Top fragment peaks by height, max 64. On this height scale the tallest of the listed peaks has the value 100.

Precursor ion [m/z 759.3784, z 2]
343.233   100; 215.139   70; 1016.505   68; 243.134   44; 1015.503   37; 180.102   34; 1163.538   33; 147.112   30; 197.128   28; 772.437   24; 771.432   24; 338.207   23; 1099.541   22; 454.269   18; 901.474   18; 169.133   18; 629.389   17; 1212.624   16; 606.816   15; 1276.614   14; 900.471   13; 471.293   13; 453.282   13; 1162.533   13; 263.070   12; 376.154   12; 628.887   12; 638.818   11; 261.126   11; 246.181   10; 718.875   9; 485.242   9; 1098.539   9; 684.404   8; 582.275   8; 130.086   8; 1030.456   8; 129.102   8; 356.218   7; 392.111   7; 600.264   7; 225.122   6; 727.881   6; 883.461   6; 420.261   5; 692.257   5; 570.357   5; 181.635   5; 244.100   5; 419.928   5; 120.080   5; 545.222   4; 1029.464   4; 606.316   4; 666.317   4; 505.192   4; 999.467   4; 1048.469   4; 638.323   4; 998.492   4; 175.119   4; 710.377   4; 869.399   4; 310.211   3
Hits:
  EILM[Oxidation]DESNVQPVK (secure, 99%)
Theoretical neutral mass: 1516.7443 Da
Mass error: -1.4 ppm
Cleavages seen: 11 of 12
Neutral mass: 1516.742 Da
Order taken from the database: E1-I2
Annotation:
129.102	y1-18
130.086	y1-17
147.112	y1
169.133	PV-28 internal
197.128	PV internal
215.139	a2
225.122	b2-18
243.134	b2
246.181	y2
261.126	LM[Oxidation] internal
263.070	M[Oxidation]D internal
338.207	b3-18
343.233	y3
356.218	b3
376.154	LM[Oxidation]D internal
392.111	M[Oxidation]DE internal
453.282	y4-18
454.269	y4-17
471.293	y4
485.242	b4-18
505.192	LM[Oxidation]DE internal
570.357	y5
600.264	b5-18
684.404	y6
771.432	y7
900.471	y8
1015.503	y9
1029.464	b9-18
1098.539	y10-64
1162.533	y10

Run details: Sample organism: Arabidopsis thaliana. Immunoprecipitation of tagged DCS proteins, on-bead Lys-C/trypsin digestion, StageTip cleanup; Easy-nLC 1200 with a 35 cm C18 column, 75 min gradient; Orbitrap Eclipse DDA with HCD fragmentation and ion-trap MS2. The sample: genotype: DCS2 overexpression (YFP tag); treatment: immunoprecipitation bait DCS2 (YFP tag). Proteolysis: trypsin. Frag. method: HCD.